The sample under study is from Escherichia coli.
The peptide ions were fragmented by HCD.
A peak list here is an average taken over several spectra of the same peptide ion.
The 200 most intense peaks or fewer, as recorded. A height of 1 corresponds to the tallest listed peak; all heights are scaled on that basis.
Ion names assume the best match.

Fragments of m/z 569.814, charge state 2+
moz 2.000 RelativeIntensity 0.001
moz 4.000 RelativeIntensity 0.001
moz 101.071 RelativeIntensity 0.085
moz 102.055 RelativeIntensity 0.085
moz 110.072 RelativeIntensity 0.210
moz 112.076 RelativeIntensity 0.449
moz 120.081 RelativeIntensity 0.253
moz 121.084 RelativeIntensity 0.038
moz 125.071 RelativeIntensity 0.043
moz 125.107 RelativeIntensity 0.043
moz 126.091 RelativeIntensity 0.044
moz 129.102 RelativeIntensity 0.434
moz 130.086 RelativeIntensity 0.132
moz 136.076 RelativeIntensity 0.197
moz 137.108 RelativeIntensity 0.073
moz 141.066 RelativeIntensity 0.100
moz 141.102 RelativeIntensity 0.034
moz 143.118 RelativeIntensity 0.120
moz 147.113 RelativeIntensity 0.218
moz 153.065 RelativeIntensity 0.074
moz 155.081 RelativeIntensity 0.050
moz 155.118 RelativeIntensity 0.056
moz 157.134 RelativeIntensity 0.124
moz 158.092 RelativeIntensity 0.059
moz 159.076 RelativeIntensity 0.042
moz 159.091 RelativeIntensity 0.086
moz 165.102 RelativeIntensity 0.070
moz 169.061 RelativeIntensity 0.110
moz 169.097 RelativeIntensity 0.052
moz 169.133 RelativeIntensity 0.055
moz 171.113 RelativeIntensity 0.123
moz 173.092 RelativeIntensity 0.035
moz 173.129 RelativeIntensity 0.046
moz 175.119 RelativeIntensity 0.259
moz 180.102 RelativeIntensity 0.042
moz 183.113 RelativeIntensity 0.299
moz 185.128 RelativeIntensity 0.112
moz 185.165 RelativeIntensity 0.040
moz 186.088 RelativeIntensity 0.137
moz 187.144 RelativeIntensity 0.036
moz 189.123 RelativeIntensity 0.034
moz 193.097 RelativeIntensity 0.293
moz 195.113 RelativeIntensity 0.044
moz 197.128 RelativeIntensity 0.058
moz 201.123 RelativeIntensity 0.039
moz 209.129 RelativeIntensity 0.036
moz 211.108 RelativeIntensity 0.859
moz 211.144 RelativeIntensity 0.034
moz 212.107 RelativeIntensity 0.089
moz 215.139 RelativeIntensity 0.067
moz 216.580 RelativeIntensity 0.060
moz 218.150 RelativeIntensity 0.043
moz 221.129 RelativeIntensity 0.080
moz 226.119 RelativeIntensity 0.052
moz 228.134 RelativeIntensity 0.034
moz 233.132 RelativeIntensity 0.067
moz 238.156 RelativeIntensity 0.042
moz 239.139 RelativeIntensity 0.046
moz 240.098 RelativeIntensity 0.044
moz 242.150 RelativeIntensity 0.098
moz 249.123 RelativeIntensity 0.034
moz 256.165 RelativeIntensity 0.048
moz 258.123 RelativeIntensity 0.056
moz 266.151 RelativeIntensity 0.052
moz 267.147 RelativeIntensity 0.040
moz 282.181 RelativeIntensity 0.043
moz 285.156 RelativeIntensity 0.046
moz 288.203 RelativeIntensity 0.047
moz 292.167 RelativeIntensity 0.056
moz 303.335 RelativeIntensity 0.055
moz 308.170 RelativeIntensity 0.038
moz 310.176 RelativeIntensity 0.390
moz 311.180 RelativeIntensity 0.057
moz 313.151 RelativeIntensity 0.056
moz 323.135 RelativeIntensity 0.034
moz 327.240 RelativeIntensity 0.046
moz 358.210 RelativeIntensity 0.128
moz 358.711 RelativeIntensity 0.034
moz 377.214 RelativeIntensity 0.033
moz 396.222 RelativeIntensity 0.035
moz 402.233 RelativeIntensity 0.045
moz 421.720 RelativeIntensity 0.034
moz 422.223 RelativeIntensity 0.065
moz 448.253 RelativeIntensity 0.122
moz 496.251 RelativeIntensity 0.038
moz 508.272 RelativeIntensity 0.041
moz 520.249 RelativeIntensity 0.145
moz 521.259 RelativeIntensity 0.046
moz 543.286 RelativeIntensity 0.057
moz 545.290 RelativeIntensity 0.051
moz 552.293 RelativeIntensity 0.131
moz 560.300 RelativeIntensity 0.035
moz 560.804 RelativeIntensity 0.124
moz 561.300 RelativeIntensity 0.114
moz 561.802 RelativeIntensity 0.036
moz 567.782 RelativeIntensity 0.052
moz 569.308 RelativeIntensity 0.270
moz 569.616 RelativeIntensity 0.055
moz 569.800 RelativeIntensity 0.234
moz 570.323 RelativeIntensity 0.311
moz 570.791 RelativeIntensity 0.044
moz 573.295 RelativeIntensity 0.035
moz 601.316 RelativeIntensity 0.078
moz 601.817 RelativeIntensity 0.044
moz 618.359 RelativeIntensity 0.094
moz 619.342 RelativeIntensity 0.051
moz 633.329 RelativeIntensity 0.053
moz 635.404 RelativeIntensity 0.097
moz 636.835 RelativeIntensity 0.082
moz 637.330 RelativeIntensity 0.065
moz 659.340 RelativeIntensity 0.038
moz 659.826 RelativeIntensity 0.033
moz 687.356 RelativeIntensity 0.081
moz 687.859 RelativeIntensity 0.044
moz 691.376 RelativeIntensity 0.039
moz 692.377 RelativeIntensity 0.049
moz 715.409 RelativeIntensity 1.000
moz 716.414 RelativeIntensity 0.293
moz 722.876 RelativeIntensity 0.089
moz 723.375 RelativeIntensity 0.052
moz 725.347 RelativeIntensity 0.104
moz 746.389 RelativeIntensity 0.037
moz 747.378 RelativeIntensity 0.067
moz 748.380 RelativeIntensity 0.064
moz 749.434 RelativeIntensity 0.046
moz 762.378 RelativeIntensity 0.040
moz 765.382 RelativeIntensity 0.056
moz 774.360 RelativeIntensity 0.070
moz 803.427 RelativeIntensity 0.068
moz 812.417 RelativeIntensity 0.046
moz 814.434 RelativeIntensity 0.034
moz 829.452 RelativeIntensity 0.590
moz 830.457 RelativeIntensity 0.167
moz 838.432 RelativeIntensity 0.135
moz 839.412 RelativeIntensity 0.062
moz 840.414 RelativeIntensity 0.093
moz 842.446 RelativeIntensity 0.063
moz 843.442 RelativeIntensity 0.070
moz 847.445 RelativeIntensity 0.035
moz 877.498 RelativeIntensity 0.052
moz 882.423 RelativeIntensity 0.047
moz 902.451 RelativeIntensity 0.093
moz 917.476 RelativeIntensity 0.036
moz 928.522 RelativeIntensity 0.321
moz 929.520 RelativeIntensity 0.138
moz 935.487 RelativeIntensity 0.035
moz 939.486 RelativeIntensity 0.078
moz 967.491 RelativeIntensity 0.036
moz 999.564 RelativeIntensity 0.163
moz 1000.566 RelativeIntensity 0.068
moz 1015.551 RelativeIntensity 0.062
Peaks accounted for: 112.076 [a1]; 143.118 [internal AV-28]; 155.081 [internal PG]; 158.092 [y1-17]; 171.113 [internal AV]; 173.129 [internal IS-28]; 175.119 [y1]; 183.113 [a2]; 193.097 [b2-18]; 201.123 [internal IS]; 211.108 [b2]; 212.107 [internal NP]; 282.181 [a3]; 285.156 [internal AVN]; 292.167 [b3-18]; 310.176 [b3]; 311.180 [b3 M+1]; 358.210 [y7^2+]; 358.711 [y7^2+ M+1]; 448.253 [y4]; 560.804 [precursor-18^2+]; 561.300 [precursor-18^2+ M+1]; 561.802 [precursor-18^2+ M+2]; 618.359 [y6]; 691.376 [b7]; 715.409 [y7]; 716.414 [y7 M+1]; 812.417 [y8-17]; 829.452 [y8]; 830.457 [y8 M+1]; 928.522 [y9]; 929.520 [y9 M+1]; 999.564 [y10]; 1000.566 [y10 M+1]
Top candidate: (+42.01)-PAVNPGISVSR, 99%
Elemental formula: C49H83N15O16 | Explained intensity: 44% | Source protein: ATP synthase subunit alpha (atpA, P0ABB0) | Position in protein: 366-376 | Organism: Escherichia coli | Order not shown by the fragments: G6-I7, S8-S10